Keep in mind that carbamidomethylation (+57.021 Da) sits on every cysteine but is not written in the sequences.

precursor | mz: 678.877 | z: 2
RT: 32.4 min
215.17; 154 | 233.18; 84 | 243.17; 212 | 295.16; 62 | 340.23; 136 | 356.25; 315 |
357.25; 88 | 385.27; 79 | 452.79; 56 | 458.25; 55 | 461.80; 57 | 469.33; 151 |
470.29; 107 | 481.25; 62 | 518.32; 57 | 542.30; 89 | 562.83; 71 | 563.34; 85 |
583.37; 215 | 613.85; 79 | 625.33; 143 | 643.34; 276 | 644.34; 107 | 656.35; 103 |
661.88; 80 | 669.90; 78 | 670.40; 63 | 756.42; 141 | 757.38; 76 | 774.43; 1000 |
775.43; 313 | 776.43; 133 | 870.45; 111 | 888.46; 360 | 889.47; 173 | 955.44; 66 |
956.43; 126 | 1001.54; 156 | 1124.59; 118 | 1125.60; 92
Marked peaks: 215.17 a2 or y2-H2O | 233.18 y2 | 243.17 b2 | 356.25 b3 | 357.25 b3 13C | 452.79 b8-H2O(2+) | 461.80 b8(2+) | 469.33 b4 | 518.32 b9-H2O(2+) | 562.83 b10(2+) | 563.34 y5 | 583.37 b5 | 669.90 prec-H2O(2+) | 756.42 y7-H2O | 774.43 y7 | 775.43 y7 13C | 870.45 y8-H2O | 888.46 y8 | 889.47 y8 13C | 1001.54 y9 | 1124.59 b10 | 1125.60 b10 13C
First choice: IEILNPNKMATL (99%)
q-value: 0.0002 | Species: Homo sapiens | Observed mass: 1355.739 Da | Residues the ladder does not order: I1-E2, P6-N7, M9-A10, T11-L12

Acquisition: Organism: Homo sapiens. Sample details: material: neural retina; clinical group: healthy (no visual impairment). The digest was prepared with chymotrypsin. The data come from timsTOF Pro 2. Fragment m/z values are accurate only to about 0.5.